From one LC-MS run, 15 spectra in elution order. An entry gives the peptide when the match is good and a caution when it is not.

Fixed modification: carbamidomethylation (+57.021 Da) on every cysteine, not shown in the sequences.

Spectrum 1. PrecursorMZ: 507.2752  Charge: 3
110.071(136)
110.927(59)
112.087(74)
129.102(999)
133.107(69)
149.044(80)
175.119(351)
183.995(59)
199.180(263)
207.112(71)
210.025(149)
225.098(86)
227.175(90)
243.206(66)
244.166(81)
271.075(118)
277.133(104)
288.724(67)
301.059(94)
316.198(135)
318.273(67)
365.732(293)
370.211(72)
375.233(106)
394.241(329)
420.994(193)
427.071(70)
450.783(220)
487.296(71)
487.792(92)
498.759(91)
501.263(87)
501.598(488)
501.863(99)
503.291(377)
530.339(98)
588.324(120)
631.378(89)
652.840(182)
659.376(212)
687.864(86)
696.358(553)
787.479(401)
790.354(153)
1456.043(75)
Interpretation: KSESDKDVKQVTR
P(correct): 99%
Assigned peaks:
- 112.087: immonium R-NH3
- 175.119: y1
- 316.198: y5++
- 365.732: y6++
- 375.233: y3
- 487.296: y8++
- 501.263: precursor-H2O+++
- 501.598: precursor-NH3+++
- 503.291: y4
- 588.324: y10++
- 631.378: y5
- 652.840: y11++
- 696.358: y12++
- 790.354: b7

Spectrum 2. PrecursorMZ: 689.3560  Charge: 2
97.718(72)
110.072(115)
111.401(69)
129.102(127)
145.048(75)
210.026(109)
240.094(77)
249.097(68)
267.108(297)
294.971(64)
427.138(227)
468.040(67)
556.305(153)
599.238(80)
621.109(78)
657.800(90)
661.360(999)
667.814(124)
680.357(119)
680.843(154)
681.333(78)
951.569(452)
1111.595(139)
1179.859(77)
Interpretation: EHCPAGQPVKVR
P(correct): 60%
Assigned peaks:
- 110.072: immonium H
- 249.097: b2-H2O
- 267.108: b2
- 427.138: b3
- 556.305: y10++
- 680.357: precursor-H2O++
- 680.843: precursor-NH3++
- 951.569: y9
- 1111.595: y10

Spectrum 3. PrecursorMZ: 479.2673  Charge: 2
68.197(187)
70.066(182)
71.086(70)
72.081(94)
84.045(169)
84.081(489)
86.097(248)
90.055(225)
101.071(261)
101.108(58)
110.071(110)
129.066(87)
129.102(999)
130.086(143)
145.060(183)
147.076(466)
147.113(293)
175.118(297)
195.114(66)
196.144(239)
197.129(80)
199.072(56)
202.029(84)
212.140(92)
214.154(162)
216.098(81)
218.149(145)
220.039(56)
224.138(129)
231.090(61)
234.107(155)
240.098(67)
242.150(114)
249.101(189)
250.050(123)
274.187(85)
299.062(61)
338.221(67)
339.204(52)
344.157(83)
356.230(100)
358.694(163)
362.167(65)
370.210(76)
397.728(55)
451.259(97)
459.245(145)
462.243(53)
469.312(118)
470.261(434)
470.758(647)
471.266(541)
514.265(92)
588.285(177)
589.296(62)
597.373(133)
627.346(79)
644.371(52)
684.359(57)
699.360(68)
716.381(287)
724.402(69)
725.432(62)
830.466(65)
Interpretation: QIKEFHR
P(correct): 85%
Assigned peaks:
- 84.045: immonium E-H2O
- 84.081: immonium K-NH3
- 86.097: immonium L/I
- 101.071: a1
- 101.108: immonium K
- 110.071: immonium H
- 175.118: y1
- 214.154: a2
- 224.138: b2-H2O
- 242.150: b2
- 358.694: y5++
- 459.245: y3
- 470.261: precursor-H2O++
- 588.285: y4
- 699.360: y5-NH3
- 716.381: y5

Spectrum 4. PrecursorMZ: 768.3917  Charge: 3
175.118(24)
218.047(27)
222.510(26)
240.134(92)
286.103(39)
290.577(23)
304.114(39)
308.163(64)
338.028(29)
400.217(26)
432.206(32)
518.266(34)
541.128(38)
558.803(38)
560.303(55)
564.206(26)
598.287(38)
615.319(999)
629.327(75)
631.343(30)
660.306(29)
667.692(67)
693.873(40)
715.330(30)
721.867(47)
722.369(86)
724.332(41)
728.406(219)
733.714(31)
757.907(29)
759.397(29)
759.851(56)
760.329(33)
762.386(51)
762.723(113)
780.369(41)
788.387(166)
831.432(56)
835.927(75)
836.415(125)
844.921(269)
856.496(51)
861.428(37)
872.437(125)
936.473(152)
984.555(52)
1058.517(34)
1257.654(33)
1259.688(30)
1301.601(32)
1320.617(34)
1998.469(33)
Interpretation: SSEKKATEGQGSEQKIPGATNR
P(correct): 99%
Assigned peaks:
- 175.118: y1
- 286.103: b3-H2O
- 304.114: b3
- 308.163: y6++
- 432.206: b4
- 518.266: y5
- 560.303: b5
- 598.287: y6-NH3
- 615.319: y6
- 629.327: y12++
- 631.343: b6
- 660.306: b13++
- 715.330: b14-H2O++
- 721.867: y14++
- 724.332: b14++
- 728.406: y7
- 762.386: precursor-H2O+++
- 762.723: precursor-NH3+++
- 788.387: b15++
- 835.927: b16-H2O++
- 836.415: b16-NH3++
- 844.921: b16++
- 856.496: y8
- 861.428: b8
- 872.437: y17++
- 936.473: y18++
- 984.555: y9
- 1257.654: y12
- 1301.601: b13-H2O

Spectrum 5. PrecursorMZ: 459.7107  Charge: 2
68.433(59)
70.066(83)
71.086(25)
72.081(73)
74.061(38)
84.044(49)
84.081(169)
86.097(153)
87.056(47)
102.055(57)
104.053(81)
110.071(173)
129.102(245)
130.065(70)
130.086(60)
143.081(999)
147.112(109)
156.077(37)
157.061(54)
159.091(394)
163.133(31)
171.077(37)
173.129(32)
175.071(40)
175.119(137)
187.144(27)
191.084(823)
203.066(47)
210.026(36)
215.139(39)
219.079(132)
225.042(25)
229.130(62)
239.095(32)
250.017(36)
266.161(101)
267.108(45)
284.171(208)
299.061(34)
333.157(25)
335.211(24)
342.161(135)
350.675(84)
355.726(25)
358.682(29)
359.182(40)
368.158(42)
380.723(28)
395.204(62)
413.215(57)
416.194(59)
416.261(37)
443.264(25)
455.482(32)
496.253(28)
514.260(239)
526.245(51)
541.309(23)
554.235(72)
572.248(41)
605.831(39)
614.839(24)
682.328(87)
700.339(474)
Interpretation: SMWTEHK
P(correct): 99%
Assigned peaks:
- 74.061: immonium T
- 84.044: immonium E-H2O
- 84.081: immonium K-NH3
- 102.055: immonium E
- 104.053: immonium M
- 110.071: immonium H
- 129.102: y1-H2O
- 130.086: y1-NH3
- 147.112: y1
- 159.091: immonium W
- 191.084: a2
- 219.079: b2
- 266.161: y2-H2O
- 267.108: int EH
- 284.171: y2
- 342.161: y5-NH3++
- 350.675: y5++
- 368.158: int TEH
- 395.204: y3-H2O
- 413.215: y3
- 416.194: y6++
- 496.253: y4-H2O
- 514.260: y4
- 554.235: int WTEH
- 682.328: y5-H2O
- 700.339: y5

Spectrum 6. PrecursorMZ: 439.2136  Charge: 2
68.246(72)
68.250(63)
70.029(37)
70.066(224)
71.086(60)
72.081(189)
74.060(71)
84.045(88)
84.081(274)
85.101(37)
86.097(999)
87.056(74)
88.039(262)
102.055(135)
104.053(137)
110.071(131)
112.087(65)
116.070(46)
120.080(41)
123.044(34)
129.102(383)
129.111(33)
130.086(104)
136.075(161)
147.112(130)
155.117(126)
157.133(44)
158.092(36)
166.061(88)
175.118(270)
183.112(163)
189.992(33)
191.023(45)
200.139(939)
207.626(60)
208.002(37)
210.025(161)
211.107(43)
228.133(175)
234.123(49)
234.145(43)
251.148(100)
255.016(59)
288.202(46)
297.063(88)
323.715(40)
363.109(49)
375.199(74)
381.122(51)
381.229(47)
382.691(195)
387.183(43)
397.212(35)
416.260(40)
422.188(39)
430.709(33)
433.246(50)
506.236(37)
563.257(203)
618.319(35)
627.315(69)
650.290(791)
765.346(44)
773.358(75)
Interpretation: NLSGMAER
P(correct): 98%
Assigned peaks:
- 84.045: immonium E-H2O
- 86.097: immonium L/I
- 87.056: a1
- 102.055: immonium E
- 104.053: immonium M
- 112.087: immonium R-NH3
- 158.092: y1-NH3
- 175.118: y1
- 200.139: a2
- 211.107: b2-NH3
- 228.133: b2
- 375.199: y3
- 506.236: y4
- 563.257: y5
- 650.290: y6

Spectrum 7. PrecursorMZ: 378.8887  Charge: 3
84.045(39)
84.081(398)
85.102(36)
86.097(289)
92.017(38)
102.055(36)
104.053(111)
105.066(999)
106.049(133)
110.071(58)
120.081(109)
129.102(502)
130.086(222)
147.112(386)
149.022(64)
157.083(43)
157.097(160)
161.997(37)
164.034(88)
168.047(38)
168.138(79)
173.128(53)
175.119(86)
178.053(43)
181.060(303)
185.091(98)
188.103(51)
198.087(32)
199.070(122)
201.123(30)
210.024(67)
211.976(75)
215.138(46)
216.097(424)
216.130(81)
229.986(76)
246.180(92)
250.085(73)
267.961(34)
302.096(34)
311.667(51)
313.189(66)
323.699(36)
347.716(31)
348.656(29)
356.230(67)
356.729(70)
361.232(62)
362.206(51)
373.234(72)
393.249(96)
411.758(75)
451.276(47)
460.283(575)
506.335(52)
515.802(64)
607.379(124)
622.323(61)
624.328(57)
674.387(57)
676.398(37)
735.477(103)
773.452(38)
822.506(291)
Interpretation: SQPSKTLFVK
P(correct): 99%
Assigned peaks:
- 84.045: immonium Q-NH3
- 84.081: immonium K-NH3
- 86.097: immonium L/I
- 120.081: immonium F
- 129.102: y1-H2O
- 130.086: y1-NH3
- 147.112: y1
- 188.103: a2
- 198.087: b2-H2O
- 199.070: b2-NH3
- 216.097: b2
- 246.180: y2
- 313.189: int PSK
- 362.206: int TLF
- 393.249: y3
- 411.758: y7++
- 451.276: y8-H2O++
- 460.283: y8++
- 506.335: y4
- 515.802: y9-NH3++
- 607.379: y5
- 674.387: int PSKTLF
- 735.477: y6
- 822.506: y7

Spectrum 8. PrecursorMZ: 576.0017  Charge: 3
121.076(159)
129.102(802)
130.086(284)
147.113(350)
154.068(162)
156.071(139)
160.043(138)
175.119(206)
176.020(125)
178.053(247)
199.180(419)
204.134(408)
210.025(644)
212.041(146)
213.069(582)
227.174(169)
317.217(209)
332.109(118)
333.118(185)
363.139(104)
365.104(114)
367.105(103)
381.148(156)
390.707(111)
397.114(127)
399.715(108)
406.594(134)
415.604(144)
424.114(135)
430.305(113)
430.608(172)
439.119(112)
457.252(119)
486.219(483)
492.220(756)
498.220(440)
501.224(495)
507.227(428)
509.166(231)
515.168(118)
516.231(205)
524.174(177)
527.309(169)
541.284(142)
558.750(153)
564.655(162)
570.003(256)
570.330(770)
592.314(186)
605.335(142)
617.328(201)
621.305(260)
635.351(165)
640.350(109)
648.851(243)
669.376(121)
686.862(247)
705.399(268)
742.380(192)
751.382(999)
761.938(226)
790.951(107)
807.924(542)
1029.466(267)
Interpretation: QRQQKEEQKIILGK
P(correct): 99%
Assigned peaks:
- 129.102: y1-H2O
- 130.086: y1-NH3
- 147.113: y1
- 204.134: y2
- 317.217: y3
- 390.707: b6-H2O++
- 399.715: b6++
- 430.305: y4
- 541.284: b4
- 570.003: precursor-H2O+++
- 570.330: precursor-NH3+++
- 592.314: b9++
- 640.350: b10-NH3++
- 648.851: b10++
- 669.376: b5
- 705.399: b11++
- 761.938: b12++
- 790.951: y13-NH3++

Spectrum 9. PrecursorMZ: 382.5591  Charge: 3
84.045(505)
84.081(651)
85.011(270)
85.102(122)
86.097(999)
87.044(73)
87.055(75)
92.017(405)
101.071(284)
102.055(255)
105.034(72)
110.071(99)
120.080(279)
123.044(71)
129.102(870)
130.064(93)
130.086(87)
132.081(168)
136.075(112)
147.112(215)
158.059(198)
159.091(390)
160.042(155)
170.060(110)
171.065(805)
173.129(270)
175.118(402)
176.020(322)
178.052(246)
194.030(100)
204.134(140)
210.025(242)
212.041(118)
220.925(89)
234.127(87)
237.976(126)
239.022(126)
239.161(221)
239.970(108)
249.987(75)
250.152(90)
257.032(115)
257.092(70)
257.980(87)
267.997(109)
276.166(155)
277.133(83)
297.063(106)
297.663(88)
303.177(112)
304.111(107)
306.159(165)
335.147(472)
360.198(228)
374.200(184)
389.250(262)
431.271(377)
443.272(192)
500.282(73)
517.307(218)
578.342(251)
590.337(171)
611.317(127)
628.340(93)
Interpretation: TKSLAQQLTR
P(correct): 90%
Assigned peaks:
- 84.045: immonium Q-NH3
- 84.081: immonium K-NH3
- 86.097: immonium L/I
- 101.071: immonium Q
- 175.118: y1
- 250.152: y4-H2O++
- 276.166: y2
- 389.250: y3
- 500.282: y4-NH3
- 517.307: y4
- 628.340: y5-NH3

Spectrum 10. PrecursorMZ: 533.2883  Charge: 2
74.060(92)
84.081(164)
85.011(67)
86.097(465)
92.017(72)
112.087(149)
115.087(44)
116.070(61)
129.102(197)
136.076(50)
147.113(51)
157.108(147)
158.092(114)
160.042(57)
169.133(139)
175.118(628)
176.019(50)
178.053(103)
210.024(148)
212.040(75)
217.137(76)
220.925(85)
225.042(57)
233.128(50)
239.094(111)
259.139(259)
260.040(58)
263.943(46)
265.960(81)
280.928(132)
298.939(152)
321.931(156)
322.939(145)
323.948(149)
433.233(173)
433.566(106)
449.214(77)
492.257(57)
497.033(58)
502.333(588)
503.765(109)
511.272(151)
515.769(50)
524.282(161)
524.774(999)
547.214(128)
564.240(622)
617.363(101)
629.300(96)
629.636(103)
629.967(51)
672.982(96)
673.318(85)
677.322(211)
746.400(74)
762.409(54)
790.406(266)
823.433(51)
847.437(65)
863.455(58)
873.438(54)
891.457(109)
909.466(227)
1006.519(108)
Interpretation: RYEDLLTR
P(correct): 99%
Assigned peaks:
- 74.060: immonium T
- 86.097: immonium L/I
- 112.087: immonium R-NH3
- 136.076: immonium Y
- 157.108: y1-H2O
- 158.092: y1-NH3
- 175.118: y1
- 259.139: y2-NH3
- 449.214: b3
- 502.333: y4
- 524.282: precursor-H2O++
- 524.774: precursor-NH3++
- 547.214: b4-NH3
- 564.240: b4
- 617.363: y5
- 677.322: b5
- 746.400: y6
- 762.409: a6
- 790.406: b6
- 863.455: a7
- 873.438: b7-H2O
- 891.457: b7
- 909.466: y7

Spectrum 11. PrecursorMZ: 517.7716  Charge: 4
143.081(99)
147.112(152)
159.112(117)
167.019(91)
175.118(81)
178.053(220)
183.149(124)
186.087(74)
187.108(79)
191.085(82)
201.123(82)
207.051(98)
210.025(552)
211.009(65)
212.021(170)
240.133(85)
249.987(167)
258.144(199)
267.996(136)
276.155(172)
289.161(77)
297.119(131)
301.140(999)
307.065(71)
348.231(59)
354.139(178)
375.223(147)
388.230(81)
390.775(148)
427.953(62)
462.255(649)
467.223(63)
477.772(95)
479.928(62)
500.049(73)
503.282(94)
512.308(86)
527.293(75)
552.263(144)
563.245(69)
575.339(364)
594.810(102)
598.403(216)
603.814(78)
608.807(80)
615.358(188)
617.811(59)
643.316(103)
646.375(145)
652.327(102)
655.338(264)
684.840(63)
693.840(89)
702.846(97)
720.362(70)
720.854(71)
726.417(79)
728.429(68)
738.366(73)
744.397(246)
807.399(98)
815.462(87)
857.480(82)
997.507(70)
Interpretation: EGQGLGKHEQGLSTALSVEK
P(correct): 90%
Assigned peaks:
- 147.112: y1
- 258.144: y2-H2O
- 276.155: y2
- 297.119: b3-H2O
- 354.139: b4-H2O
- 375.223: y3
- 462.255: y4
- 467.223: b5-H2O
- 552.263: b11-H2O++
- 575.339: y5
- 608.807: b12-H2O++
- 617.811: b12++
- 646.375: y6
- 652.327: b13-H2O++
- 702.846: b14-H2O++
- 738.366: b15-H2O++

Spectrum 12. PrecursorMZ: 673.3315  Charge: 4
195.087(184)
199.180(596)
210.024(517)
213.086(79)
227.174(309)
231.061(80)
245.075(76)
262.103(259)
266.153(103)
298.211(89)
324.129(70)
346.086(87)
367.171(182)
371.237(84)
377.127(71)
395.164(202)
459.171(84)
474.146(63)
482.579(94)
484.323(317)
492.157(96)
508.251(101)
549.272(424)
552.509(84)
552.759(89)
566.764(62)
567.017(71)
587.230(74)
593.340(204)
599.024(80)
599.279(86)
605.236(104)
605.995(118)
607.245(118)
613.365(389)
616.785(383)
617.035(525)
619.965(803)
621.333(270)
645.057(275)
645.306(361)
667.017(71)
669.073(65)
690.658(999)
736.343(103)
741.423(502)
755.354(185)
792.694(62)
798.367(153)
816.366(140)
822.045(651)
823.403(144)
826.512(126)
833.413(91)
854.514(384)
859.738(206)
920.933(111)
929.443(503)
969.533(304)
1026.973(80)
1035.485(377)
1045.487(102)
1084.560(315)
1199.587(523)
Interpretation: LLAEGHPDPDAELQRMEQEAERR
P(correct): 90%
Assigned peaks:
- 195.087: int GH
- 199.180: a2
- 213.086: int PD
- 227.174: b2
- 266.153: y4++
- 298.211: b3
- 324.129: int EGH
- 395.164: int AEGH
- 482.579: y11+++
- 549.272: y13+++
- 593.340: a6
- 599.024: y20++++
- 599.279: y20++++ isotope
- 616.785: y21++++
- 617.035: y21++++ isotope
- 619.965: y15+++
- 621.333: b6
- 645.057: y22++++
- 645.306: y22++++ isotope
- 669.073: precursor-NH3++++
- 690.658: y17+++
- 736.343: y18+++
- 755.354: y19+++
- 798.367: y20+++
- 822.045: y21+++
- 823.403: y13++
- 833.413: b8
- 859.738: y22+++
- 920.933: y15-NH3++
- 929.443: y15++
- 1026.973: y17-NH3++
- 1035.485: y17++
- 1045.487: b10

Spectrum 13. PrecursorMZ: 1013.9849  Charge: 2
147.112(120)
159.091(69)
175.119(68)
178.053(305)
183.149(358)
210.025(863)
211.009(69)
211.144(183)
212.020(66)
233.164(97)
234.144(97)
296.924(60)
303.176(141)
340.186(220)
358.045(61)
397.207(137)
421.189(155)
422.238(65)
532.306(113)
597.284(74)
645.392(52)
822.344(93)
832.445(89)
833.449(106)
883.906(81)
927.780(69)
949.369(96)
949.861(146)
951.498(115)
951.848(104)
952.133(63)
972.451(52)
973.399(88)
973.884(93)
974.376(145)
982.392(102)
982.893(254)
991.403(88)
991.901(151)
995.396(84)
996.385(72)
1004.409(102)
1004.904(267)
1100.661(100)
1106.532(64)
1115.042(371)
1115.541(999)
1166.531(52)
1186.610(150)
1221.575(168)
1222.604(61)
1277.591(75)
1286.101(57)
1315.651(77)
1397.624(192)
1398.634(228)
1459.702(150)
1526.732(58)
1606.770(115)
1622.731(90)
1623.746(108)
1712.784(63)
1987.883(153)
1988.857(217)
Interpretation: FLCFGSEGGTYYIKEQK
P(correct): 90%
Assigned peaks:
- 147.112: y1
- 233.164: a2
- 421.189: b3
- 532.306: y4
- 645.392: y5
- 883.906: y15++
- 1186.610: y10
- 1315.651: y11
- 1459.702: y13
- 1606.770: y14
- 1623.746: b14

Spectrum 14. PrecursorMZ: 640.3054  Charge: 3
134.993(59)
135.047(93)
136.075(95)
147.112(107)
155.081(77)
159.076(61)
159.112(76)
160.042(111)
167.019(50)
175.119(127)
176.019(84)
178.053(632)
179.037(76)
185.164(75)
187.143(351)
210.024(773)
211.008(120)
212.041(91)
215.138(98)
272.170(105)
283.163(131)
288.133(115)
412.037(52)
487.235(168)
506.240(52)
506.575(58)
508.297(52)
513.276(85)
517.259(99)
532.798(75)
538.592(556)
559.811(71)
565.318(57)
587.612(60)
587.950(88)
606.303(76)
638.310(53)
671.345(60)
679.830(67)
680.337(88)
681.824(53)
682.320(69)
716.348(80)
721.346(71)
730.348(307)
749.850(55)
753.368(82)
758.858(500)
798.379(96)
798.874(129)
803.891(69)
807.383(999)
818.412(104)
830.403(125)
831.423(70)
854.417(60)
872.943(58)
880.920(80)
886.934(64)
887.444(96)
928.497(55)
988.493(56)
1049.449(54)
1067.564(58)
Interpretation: ASFPGPSELHSEDSRFR
P(correct): 99%
Assigned peaks:
- 159.076: b2
- 175.119: y1
- 283.163: y4++
- 288.133: b3-H2O
- 538.592: y14+++
- 565.318: y4
- 587.612: y15+++
- 587.950: y15+++ isotope
- 638.310: y10++
- 681.824: y11++
- 682.320: y11++ isotope
- 721.346: y12-H2O++
- 730.348: y12++
- 749.850: y13-H2O++
- 758.858: y13++
- 798.379: y14-H2O++
- 798.874: y14-NH3++
- 807.383: y14++
- 880.920: y15++

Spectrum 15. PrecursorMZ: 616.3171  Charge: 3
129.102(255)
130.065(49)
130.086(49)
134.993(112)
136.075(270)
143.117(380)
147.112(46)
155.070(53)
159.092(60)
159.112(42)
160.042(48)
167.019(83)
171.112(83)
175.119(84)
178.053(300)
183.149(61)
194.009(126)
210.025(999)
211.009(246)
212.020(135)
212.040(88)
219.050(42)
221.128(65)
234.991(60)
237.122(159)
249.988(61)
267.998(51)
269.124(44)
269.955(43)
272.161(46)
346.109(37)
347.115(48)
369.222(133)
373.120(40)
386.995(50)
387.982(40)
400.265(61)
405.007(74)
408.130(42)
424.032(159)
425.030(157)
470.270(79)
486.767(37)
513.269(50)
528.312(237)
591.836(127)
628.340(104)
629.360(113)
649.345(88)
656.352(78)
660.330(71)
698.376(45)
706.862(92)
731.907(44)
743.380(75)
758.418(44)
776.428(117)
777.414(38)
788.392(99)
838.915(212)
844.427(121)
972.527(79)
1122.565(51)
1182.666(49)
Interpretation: GITYDDPIKTSWTPPR
P(correct): 99%
Assigned peaks:
- 136.075: immonium Y
- 143.117: a2
- 159.092: immonium W
- 171.112: b2
- 175.119: y1
- 272.161: b3
- 369.222: y3
- 470.270: y4
- 486.767: y8++
- 591.836: y10++
- 649.345: y11++
- 656.352: y5
- 706.862: y12++
- 743.380: y6
- 788.392: b14++
- 838.915: y14++
- 844.427: y7
- 972.527: y8
- 1182.666: y10

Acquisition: Species listed for the study: Homo sapiens and Mus musculus. The digestion used trypsin. Spectrometer: Q Exactive.